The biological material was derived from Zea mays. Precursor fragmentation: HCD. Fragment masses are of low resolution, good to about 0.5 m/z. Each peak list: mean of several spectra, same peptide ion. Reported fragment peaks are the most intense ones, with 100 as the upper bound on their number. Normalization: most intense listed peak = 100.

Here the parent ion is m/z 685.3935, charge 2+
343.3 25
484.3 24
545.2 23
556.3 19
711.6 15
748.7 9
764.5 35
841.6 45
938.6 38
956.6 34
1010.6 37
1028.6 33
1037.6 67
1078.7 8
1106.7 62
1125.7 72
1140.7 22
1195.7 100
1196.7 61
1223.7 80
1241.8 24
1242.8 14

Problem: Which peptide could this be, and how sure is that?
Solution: GATLADRPALASVK [0.99]

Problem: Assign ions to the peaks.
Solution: 1223.7 [b13], 1037.6 [b11], 1106.7 [b12-H2O], 841.6 [y8], 1010.6 [y10-NH3], 764.5 [b8-H2O], 956.6 [y9], 343.3 [b4], 1241.8 [y12], 1140.7 [y11], 1242.8 [y12+i]

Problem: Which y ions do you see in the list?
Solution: y8, y9, y11 and y12.

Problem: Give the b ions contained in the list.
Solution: b4, b11 and b13.

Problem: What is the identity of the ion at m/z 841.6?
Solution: m/z 841.6 is due to y8, that is, the last 8 residues (RPALASVK), charge 1+.